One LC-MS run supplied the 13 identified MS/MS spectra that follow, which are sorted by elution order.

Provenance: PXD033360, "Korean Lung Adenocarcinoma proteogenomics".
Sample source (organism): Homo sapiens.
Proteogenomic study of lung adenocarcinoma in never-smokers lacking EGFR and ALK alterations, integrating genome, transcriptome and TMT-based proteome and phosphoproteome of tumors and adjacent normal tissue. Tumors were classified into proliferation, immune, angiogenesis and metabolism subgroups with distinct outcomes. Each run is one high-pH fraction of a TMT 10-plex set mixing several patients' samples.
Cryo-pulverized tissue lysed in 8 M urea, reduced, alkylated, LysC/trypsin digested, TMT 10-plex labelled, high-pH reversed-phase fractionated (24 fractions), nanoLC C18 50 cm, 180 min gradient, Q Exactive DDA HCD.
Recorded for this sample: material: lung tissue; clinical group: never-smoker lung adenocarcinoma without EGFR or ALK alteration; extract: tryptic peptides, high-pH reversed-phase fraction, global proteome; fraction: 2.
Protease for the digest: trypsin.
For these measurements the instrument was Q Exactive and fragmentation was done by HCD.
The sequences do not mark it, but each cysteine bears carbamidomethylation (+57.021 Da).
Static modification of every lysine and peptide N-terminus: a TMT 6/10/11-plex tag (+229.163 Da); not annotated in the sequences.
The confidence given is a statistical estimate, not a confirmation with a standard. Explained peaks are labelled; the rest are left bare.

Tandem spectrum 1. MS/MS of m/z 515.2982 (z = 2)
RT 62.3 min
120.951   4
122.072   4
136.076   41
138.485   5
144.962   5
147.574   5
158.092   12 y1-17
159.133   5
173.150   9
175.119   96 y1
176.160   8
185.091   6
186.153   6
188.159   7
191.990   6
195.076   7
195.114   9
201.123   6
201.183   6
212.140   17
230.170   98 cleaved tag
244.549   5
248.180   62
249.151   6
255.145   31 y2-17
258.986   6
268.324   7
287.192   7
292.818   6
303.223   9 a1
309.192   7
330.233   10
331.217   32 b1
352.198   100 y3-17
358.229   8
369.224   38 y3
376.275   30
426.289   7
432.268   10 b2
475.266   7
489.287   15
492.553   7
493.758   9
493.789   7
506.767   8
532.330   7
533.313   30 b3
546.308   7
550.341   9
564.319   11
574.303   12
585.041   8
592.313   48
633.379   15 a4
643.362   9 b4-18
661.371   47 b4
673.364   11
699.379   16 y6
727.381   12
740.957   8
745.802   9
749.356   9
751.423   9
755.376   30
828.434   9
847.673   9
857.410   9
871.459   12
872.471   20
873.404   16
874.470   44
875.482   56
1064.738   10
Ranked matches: {"TTTQPPR": "85%", "anything else": "15%"}

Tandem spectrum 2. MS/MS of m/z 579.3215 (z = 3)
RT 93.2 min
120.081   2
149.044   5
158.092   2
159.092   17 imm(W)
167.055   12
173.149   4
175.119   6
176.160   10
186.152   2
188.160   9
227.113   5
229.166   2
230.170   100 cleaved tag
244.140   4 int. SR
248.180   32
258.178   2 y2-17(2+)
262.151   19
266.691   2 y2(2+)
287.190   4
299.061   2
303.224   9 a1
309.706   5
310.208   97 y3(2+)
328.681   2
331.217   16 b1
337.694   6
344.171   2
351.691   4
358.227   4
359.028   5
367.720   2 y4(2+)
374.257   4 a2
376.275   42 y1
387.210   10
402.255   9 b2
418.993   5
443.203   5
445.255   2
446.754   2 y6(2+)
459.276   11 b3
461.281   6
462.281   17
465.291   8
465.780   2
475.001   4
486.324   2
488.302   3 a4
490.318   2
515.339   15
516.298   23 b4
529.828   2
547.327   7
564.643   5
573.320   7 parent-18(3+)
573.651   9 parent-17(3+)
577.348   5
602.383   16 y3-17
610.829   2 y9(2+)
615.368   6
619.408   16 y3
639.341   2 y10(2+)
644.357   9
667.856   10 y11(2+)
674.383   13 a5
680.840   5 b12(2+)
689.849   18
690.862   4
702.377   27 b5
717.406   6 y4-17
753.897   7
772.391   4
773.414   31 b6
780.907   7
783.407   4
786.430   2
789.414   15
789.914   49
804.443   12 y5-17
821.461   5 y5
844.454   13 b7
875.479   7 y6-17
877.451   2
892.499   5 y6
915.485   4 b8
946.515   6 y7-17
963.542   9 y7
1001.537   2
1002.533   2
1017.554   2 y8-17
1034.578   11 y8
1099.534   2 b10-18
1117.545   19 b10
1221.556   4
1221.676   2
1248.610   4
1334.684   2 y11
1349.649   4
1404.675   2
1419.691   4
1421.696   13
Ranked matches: {"TAGGWAAASDSRK": "99%"}

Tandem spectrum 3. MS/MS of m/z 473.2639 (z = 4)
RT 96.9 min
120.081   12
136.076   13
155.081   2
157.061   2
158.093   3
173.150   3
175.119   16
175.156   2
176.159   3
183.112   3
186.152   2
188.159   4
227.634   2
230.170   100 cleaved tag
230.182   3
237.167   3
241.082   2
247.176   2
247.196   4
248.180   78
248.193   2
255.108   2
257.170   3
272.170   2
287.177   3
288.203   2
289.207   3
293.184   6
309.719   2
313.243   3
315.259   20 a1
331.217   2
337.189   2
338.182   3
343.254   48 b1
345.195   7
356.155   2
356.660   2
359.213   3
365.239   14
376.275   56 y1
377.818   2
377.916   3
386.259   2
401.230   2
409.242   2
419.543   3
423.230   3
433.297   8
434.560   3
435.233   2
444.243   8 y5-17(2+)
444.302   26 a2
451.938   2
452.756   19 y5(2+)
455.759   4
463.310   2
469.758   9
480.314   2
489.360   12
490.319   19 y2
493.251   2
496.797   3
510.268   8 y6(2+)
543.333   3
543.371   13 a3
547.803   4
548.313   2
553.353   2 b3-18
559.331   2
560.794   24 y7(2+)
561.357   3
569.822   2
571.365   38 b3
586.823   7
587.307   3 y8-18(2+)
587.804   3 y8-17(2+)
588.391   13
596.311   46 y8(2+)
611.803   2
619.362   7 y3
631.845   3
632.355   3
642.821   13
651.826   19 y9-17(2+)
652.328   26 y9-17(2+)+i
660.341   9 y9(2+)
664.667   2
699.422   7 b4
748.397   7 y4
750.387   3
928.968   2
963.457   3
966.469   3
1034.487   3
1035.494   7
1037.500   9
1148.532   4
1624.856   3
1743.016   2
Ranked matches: {"LEVQATDREENK": "99%"}

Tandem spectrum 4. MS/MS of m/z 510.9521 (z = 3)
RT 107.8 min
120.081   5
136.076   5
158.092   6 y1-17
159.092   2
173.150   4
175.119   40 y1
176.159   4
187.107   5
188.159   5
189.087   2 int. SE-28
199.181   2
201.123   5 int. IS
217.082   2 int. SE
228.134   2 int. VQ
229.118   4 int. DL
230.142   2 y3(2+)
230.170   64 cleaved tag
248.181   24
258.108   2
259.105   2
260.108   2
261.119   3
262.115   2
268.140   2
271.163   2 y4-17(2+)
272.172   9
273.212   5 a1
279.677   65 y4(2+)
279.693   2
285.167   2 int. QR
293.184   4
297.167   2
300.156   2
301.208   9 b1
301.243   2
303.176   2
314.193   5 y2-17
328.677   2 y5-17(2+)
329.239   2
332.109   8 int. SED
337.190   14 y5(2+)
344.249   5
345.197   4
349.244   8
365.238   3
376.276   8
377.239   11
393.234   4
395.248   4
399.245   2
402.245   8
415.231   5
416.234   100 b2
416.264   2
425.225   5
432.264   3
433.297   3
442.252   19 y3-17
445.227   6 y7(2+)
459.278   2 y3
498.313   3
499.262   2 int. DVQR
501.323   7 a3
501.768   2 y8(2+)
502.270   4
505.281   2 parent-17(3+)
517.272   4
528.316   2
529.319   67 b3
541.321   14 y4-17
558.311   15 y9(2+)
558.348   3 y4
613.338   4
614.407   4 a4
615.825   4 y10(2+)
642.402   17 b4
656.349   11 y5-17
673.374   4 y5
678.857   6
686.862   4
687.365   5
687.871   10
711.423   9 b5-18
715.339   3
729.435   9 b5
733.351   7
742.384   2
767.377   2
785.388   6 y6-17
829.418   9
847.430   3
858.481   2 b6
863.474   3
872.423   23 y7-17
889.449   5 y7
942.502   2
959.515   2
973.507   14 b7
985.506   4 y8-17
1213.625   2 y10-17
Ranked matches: {"ADLISEDVQRR": "99%"}

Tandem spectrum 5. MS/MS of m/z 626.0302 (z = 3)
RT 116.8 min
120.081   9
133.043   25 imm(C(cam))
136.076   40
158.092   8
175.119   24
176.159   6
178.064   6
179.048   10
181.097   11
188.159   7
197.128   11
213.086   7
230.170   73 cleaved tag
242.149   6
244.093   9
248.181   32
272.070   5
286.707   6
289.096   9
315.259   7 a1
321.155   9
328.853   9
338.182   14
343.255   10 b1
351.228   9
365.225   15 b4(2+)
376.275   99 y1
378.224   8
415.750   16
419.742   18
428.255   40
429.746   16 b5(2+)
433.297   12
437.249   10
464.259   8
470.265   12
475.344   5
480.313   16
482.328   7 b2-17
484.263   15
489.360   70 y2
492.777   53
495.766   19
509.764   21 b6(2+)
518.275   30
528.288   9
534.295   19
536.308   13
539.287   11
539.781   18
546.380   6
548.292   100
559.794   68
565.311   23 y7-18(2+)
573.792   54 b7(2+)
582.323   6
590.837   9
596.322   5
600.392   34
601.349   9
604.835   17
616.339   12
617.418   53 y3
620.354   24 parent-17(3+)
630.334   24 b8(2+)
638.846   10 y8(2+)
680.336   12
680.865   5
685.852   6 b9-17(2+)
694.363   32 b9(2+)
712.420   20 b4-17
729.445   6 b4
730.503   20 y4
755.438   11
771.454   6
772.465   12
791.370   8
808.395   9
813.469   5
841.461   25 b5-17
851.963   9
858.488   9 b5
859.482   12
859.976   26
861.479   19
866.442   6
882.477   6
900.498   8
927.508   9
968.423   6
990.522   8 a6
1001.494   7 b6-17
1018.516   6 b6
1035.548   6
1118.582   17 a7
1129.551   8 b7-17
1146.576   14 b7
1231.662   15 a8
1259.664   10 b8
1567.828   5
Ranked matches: {"LRTEECQLQLK": "99%"}

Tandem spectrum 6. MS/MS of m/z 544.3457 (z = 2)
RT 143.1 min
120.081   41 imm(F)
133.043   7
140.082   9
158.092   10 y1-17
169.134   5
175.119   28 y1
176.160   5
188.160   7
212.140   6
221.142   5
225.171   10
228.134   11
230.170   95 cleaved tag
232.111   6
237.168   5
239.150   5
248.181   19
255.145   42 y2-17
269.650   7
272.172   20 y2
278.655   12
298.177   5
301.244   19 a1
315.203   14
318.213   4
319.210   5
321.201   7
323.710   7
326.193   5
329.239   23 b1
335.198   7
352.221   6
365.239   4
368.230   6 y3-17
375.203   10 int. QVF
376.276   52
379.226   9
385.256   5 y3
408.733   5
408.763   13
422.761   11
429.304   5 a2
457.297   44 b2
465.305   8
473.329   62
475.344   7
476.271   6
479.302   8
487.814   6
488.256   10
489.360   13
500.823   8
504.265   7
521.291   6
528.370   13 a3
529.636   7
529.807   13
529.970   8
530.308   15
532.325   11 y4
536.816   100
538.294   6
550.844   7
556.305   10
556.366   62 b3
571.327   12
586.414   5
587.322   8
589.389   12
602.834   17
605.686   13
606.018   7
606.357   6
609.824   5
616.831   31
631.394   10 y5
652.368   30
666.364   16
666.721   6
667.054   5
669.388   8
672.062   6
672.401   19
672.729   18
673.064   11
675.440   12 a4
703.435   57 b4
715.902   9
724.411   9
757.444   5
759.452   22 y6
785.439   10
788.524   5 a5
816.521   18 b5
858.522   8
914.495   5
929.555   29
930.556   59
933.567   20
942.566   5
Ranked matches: {"VQVFLPR": "99%"}

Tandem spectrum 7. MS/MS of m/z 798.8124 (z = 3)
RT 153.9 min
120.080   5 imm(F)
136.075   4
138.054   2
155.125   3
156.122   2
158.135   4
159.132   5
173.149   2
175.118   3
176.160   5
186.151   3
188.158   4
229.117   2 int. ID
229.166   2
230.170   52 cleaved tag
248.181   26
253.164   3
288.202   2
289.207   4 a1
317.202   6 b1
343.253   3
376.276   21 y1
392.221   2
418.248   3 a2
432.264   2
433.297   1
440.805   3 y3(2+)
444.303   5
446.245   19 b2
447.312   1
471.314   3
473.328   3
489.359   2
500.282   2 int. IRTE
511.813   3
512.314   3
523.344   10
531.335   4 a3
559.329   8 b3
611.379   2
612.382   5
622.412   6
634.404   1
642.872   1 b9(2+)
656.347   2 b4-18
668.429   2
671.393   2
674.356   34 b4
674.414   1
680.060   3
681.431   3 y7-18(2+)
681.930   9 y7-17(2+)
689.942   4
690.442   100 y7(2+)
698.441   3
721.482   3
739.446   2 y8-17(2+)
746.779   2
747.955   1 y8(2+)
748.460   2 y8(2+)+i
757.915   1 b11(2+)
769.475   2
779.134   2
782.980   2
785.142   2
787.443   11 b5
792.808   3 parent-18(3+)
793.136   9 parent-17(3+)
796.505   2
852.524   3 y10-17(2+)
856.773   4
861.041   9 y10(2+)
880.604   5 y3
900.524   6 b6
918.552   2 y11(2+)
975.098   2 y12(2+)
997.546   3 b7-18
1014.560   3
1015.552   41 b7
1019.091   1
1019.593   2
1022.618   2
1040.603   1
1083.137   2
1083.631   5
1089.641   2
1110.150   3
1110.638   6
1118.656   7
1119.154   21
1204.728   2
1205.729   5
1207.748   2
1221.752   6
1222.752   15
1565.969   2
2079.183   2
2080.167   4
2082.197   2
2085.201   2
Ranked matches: {"SEIDLLDIRTEFKK": "98%"}

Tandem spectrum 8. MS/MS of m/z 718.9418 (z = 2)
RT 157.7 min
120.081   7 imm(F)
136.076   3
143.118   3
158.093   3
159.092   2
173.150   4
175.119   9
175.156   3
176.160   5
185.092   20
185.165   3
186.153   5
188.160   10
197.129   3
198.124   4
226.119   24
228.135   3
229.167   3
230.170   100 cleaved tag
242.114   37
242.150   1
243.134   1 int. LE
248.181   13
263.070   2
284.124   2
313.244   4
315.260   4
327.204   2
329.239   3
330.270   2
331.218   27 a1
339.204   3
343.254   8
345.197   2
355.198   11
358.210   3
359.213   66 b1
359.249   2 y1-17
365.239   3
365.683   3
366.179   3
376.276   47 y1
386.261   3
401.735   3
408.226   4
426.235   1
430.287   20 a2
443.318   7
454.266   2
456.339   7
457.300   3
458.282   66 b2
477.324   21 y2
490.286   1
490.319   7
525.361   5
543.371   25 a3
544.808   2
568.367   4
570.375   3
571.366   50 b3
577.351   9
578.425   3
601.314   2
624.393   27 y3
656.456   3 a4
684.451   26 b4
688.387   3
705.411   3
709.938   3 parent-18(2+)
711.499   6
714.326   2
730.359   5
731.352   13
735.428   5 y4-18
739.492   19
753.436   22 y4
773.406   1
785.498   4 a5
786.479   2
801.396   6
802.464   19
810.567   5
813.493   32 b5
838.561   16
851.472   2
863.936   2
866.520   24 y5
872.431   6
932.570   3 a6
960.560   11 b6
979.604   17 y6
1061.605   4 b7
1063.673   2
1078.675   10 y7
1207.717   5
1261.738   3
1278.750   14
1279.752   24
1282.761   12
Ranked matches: {"EVILEFTK": "99%"}

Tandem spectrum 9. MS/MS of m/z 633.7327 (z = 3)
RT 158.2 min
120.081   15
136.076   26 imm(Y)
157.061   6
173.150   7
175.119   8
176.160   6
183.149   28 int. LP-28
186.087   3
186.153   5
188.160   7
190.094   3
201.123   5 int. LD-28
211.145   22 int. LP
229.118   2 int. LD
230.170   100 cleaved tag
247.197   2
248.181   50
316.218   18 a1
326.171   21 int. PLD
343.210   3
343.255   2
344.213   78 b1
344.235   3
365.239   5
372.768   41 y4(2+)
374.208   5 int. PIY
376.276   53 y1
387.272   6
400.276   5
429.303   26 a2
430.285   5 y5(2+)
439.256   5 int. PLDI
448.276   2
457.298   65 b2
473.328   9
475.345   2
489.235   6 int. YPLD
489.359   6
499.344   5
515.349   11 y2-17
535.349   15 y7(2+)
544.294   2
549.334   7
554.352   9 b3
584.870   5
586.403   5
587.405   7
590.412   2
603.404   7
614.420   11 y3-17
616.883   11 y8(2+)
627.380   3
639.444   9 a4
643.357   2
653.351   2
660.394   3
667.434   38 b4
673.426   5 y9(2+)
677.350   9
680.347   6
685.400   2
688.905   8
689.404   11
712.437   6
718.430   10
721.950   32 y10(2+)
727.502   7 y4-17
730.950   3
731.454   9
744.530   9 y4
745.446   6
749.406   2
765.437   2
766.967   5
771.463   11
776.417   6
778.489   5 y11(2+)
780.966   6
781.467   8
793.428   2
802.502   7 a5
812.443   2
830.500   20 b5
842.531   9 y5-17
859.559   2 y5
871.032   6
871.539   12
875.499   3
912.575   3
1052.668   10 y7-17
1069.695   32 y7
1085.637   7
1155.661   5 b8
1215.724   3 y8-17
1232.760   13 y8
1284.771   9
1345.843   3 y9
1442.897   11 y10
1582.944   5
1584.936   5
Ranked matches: {"NLPIYPLDIVRK": "99%"}

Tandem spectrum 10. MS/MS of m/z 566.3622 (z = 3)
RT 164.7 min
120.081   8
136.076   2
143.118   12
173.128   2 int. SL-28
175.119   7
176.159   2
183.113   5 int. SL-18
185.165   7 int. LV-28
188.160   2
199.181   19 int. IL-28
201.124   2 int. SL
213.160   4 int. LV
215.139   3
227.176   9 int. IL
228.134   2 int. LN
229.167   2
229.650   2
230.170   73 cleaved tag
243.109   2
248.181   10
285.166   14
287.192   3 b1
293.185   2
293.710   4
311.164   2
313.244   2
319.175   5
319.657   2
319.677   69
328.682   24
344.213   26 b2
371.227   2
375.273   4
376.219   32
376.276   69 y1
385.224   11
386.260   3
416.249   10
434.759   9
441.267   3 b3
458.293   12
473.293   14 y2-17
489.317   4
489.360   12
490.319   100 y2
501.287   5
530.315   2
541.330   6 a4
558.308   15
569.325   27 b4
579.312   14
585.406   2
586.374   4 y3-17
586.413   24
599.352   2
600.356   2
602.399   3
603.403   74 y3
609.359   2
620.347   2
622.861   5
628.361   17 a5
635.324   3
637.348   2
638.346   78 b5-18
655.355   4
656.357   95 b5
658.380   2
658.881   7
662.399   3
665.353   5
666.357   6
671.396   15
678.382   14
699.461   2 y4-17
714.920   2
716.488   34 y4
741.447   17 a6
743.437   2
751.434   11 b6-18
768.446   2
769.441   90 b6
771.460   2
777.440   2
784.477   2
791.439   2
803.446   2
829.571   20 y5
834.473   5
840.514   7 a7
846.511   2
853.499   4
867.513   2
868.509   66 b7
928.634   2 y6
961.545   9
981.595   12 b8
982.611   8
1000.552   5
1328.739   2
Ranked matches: {"GGPQSLVILLNK": "99%"}

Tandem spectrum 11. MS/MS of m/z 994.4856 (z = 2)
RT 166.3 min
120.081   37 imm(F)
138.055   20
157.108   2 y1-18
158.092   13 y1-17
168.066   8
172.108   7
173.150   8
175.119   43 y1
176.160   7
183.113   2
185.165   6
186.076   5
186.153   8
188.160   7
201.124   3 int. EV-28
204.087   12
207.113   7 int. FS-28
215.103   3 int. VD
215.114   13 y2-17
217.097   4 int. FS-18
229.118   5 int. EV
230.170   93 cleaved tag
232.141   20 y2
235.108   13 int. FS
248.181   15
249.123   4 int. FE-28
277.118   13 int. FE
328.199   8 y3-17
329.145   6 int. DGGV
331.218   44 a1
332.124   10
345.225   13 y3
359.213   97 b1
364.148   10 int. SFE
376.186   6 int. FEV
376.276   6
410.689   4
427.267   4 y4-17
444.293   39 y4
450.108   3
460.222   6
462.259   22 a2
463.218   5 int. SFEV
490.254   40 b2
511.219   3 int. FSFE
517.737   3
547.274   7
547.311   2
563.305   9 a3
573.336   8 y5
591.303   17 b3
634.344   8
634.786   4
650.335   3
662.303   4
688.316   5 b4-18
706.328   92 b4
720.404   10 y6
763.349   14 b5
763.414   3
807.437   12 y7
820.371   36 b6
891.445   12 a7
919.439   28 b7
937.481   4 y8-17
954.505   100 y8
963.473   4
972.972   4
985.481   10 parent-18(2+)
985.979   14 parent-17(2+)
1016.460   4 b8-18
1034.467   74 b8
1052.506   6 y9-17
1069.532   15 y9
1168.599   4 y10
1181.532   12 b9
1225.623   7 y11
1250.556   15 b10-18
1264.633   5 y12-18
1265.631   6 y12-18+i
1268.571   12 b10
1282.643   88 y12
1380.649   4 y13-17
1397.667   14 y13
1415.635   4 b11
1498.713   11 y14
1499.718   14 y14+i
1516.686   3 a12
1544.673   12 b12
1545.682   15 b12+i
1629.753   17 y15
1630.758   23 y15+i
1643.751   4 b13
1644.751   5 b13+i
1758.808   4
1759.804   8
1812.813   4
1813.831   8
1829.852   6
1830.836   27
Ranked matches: {"EMTDGGVDFSFEVIGR": "99%"}

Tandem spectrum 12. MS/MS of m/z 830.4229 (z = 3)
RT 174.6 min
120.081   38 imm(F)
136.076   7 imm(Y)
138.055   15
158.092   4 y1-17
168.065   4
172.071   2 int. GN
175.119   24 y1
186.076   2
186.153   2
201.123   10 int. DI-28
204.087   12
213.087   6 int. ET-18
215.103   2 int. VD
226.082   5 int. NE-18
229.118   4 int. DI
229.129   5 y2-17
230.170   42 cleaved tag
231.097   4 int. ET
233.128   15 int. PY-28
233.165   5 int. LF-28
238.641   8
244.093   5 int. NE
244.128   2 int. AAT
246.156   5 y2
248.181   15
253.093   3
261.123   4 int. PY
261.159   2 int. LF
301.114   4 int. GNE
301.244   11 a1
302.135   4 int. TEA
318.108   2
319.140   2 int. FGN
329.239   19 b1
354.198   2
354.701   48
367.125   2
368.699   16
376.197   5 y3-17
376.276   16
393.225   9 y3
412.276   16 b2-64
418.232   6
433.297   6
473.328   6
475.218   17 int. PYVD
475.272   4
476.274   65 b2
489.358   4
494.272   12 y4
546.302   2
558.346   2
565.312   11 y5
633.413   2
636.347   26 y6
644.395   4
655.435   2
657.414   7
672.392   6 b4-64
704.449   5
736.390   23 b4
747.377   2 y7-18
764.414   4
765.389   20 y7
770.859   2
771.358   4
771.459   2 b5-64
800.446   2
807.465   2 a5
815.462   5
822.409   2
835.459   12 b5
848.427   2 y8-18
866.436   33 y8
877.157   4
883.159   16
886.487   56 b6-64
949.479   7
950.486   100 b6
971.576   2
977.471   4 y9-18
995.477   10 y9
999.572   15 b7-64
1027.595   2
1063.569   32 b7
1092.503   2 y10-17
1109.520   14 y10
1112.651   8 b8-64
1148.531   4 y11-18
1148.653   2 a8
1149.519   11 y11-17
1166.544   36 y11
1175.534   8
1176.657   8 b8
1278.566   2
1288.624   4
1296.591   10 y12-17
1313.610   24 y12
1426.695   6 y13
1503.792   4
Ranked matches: {"VM(+15.99)PYVDILFGNETEAATFAR": "99%"}

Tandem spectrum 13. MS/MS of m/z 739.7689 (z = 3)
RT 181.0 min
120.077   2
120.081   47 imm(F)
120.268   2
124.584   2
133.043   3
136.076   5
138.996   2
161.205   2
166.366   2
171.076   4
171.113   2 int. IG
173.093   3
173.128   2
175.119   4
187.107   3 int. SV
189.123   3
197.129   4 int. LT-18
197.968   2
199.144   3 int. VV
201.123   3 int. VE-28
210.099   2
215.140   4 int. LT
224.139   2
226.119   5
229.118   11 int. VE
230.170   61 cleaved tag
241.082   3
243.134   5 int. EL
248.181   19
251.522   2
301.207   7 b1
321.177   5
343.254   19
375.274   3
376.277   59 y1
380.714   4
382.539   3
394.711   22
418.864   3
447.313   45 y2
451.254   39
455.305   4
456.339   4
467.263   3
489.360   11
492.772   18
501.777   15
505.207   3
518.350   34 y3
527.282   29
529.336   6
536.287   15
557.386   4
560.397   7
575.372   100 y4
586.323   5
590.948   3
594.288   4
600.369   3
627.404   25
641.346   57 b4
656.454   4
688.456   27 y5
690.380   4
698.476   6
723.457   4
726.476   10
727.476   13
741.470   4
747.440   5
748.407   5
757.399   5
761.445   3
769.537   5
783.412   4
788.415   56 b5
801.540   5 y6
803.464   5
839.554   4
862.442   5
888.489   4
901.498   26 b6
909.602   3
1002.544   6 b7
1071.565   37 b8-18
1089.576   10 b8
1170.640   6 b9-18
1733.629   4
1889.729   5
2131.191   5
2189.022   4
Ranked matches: {"APNEFLTSVVELIGAAK": "99%"}